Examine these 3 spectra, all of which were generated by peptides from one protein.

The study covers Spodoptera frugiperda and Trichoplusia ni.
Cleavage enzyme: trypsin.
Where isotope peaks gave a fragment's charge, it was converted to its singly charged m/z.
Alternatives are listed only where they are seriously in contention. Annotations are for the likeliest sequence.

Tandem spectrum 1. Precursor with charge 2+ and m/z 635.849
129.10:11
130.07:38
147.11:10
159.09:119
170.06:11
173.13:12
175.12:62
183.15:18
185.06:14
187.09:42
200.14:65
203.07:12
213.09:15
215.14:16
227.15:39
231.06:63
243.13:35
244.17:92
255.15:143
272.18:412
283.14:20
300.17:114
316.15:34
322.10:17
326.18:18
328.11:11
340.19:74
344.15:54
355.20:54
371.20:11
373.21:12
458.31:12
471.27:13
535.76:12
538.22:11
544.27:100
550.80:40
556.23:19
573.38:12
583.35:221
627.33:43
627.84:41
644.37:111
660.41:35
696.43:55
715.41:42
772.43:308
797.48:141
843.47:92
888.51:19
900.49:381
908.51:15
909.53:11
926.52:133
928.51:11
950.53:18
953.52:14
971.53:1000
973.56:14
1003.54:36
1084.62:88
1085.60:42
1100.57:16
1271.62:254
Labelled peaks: {"971.53": "y11", "272.18": "a2", "900.49": "y10", "772.43": "y8", "159.09": "Imm-W", "300.17": "b2", "644.37": "y6", "843.47": "y9", "1084.62": "y12", "175.12": "y1", "627.33": "b7", "715.41": "y7", "953.52": "y11-H2O", "458.31": "y4", "371.20": "b3"}
Shortlist:
1. WLAGAGAGEALVR: 99%

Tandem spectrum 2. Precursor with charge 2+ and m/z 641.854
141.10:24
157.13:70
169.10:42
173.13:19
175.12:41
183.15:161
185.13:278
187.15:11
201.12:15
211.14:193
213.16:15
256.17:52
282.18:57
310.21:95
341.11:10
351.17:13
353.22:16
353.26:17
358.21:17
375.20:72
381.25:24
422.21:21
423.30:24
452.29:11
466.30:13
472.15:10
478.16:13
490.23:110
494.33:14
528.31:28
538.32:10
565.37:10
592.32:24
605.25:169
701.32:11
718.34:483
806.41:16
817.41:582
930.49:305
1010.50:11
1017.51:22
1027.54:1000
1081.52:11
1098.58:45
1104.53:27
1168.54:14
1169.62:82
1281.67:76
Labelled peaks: {"1027.54": "y9", "817.41": "y7", "718.34": "y6", "930.49": "y8", "185.13": "b2", "211.14": "internal PL", "605.25": "y5", "183.15": "internal PL-CO", "490.23": "y4", "310.21": "internal PLV", "1169.62": "y11", "375.20": "y3", "157.13": "a2", "282.18": "internal APL", "256.17": "b3", "1098.58": "y10", "169.10": "internal AP", "175.12": "y1", "381.25": "internal APLV", "141.10": "internal AP-CO", "423.30": "internal PLVL", "353.22": "b4", "213.16": "internal LV", "466.30": "b5", "701.32": "y6-NH3", "538.32": "internal PLVLD", "565.37": "b6"}
Shortlist:
1. LAAPLVLDDAER: 99%

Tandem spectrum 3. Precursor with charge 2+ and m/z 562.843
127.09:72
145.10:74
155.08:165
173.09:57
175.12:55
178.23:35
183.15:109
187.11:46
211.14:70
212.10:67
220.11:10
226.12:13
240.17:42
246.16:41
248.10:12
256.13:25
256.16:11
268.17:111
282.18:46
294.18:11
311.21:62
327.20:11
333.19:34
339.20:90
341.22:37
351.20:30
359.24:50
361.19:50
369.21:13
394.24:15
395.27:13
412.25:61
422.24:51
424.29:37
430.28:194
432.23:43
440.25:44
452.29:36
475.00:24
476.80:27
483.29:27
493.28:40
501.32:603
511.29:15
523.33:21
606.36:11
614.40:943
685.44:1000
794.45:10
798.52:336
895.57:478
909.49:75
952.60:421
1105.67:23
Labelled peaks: {"685.44": "y7", "614.40": "y6", "501.32": "y5", "895.57": "y9", "952.60": "y10", "798.52": "y8", "430.28": "y4", "155.08": "b2-H2O", "268.17": "internal GPL", "183.15": "internal PL-CO", "339.20": "internal GPLA", "145.10": "a2", "211.14": "internal PL", "212.10": "b3-H2O", "412.25": "a5", "173.09": "b2", "175.12": "y1", "422.24": "b5-H2O", "359.24": "y3", "282.18": "internal PLA", "440.25": "b5", "246.16": "y2", "493.28": "b6-H2O", "476.80": "y10++", "483.29": "a6", "256.13": "internal TGP", "511.29": "b6", "369.21": "internal TGPL", "606.36": "b7-H2O", "327.20": "internal ALAA", "256.16": "internal ALA"}
Shortlist:
1. ATGPLALAALAR: 99%

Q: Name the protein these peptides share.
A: E3 ubiquitin-protein ligase listerin (LOC113501417, A0A7E5WD43, Trichoplusia ni).

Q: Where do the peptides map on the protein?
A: WLAGAGAGEALVR (27-39), ATGPLALAALAR (647-658), LAAPLVLDDAER (668-679).

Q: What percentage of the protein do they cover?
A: In residues: 37 of 1032, or 4%.